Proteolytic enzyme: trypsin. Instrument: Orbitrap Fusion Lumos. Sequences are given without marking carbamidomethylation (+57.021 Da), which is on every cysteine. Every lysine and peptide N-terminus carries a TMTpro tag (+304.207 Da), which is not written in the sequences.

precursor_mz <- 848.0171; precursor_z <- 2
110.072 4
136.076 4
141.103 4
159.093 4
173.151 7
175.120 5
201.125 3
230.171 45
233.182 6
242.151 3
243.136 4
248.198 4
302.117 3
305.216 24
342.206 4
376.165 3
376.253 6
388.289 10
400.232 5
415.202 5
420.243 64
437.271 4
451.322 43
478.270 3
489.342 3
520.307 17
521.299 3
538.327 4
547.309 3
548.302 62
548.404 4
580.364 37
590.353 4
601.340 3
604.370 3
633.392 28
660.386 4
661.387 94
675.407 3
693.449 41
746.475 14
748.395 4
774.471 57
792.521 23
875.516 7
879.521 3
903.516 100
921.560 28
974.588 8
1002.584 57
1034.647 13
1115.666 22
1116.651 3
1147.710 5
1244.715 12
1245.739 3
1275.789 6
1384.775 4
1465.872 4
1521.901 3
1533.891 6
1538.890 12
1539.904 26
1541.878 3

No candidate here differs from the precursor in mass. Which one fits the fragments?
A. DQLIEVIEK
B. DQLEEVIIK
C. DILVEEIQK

Pick A, DQLIEVIEK. Ion matches (b and y): 15 for A, 8 for B and 5 for C.

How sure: secure
Fragment ions: 242.151 int QL; 243.136 int IE; 305.216 cleaved tag; 342.206 int IEV; 420.243 b1; 451.322 y1; 520.307 a2; 548.302 b2; 580.364 y2; 633.392 a3; 661.387 b3; 693.449 y3; 746.475 a4; 774.471 b4; 792.521 y4; 875.516 a5; 903.516 b5; 921.560 y5; 974.588 a6; 1002.584 b6; 1034.647 y6; 1115.666 b7; 1244.715 b8; 1275.789 y8